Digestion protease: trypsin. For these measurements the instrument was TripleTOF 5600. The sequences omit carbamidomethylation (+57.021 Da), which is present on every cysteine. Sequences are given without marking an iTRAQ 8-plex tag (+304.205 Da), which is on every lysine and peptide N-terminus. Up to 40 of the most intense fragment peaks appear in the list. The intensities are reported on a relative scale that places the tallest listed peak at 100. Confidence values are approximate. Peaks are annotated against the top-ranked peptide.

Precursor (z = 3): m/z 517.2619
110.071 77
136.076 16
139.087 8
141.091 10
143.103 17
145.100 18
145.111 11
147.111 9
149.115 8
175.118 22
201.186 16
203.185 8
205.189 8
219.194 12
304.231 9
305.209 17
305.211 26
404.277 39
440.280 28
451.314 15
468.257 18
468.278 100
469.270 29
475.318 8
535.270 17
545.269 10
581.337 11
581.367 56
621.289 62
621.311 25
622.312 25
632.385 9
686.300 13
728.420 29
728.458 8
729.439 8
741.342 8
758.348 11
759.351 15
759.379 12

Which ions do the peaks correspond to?
* 110.071 = immonium H
* 136.076 = immonium Y
* 175.118 = y1
* 305.211 = intact tag
* 440.280 = a1
* 468.278 = b1
* 581.367 = b2
* 728.420 = b3

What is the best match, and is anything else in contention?
* YIFHSFM[Oxidation]ER: 95%

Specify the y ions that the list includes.
y1.

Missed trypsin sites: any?
None present.